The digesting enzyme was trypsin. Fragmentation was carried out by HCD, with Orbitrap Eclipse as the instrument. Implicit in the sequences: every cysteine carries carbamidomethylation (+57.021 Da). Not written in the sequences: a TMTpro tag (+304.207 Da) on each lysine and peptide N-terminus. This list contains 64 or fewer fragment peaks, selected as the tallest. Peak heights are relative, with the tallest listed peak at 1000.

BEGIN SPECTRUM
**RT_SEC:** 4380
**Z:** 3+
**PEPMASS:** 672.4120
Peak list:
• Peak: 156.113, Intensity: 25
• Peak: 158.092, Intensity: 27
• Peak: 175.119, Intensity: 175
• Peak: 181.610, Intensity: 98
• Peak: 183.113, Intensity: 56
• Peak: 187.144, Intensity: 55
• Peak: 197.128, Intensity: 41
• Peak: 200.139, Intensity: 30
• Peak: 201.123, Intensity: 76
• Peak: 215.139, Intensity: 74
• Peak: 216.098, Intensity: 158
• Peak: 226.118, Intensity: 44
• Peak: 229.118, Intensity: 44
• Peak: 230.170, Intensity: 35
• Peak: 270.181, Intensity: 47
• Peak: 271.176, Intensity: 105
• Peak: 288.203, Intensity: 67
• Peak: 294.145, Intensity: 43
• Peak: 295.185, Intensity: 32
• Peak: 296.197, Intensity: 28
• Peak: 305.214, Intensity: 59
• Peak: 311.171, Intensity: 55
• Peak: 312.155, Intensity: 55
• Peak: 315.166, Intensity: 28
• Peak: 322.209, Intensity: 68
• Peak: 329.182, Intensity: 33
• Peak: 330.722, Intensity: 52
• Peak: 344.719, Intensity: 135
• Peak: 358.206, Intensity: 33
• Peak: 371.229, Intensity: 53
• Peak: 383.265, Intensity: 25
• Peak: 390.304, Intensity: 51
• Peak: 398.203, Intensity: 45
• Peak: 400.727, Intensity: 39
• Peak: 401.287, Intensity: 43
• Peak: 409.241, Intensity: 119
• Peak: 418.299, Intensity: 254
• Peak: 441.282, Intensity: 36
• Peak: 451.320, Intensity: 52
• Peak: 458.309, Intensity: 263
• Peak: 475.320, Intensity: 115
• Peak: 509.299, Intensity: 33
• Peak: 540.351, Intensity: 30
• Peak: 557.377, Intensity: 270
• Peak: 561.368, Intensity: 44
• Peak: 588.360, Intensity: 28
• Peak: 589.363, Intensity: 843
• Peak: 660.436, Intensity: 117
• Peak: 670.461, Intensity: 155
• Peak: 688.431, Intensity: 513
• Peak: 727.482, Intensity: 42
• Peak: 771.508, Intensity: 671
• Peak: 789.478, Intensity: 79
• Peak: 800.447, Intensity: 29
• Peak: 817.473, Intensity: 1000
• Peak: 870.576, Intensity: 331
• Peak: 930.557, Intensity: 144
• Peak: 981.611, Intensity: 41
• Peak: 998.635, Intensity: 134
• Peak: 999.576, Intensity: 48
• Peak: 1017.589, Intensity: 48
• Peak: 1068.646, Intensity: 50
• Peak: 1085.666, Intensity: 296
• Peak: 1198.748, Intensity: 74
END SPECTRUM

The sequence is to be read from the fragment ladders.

The precursor at m/z 672.4120 with charge 3+ has a neutral mass of 2014.214 Da.

y series read C-terminus first; origin at water plus a proton (19.018):
y1 175.119: +156.101 = R
y2 288.203: +113.084 = L/I
y3 401.287: +113.084 = L/I
y4 458.309: +57.022 = G
y5 557.377: +99.068 = V
y6 670.461: +113.084 = L/I
y7 771.508: +101.047 = T
y8 870.576: +99.068 = V
y9 998.635: +128.059 = Q
y10 1085.666: +87.031 = S
y11 1198.748: +113.082 = L/I
Last y -> MH+ (whole peptide): 816.47 = a gap, left open

b ions, from the N-terminus, starting at a proton (1.007):
b1 418.299: +417.292 = L/I with the terminal +304.21
b2 475.320: +57.021 = G
b3 589.363: +114.043 = N
b4 688.431: +99.068 = V
b5 817.473: +129.042 = E
b6 930.557: +113.084 = L/I
b7 1017.589: +87.032 = S

The peptide that matches is IGNVEISQVTIVGIIR, with a calculated mass of 2014.211 Da. Note that the steps do not separate L from I.

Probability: 99%
Marked peaks: 158.092 (y1-NH3) | 175.119 (y1) | 183.113 (int. IS-H2O) | 187.144 (int. TI-CO) | 197.128 (int. TI-H2O) | 201.123 (int. IS) | 215.139 (int. TI) | 216.098 (int. SQ) | 229.118 (int. VE) | 270.181 (int. IVG) | 271.176 (y2-NH3) | 288.203 (y2) | 305.214 (intact tag) | 311.171 (int. ISQ-H2O) | 315.166 (int. SQV) | 329.182 (int. ISQ) | 371.229 (int. TIVG) | 383.265 (int. IVGI) | 390.304 (a1) | 401.287 (y3) | 418.299 (b1) | 441.282 (y4-NH3) | 458.309 (y4) | 475.320 (b2) | 540.351 (y5-NH3) | 557.377 (y5) | 561.368 (a3) | 589.363 (b3) | 660.436 (a4) | 670.461 (y6) | 688.431 (b4) | 771.508 (y7) | 789.478 (a5) | 800.447 (b5-NH3) | 817.473 (b5) | 870.576 (y8) | 930.557 (b6) | 981.611 (y9-NH3) | 998.635 (y9) | 999.576 (b7-H2O) | 1017.589 (b7) | 1068.646 (y10-NH3) | 1085.666 (y10) | 1198.748 (y11)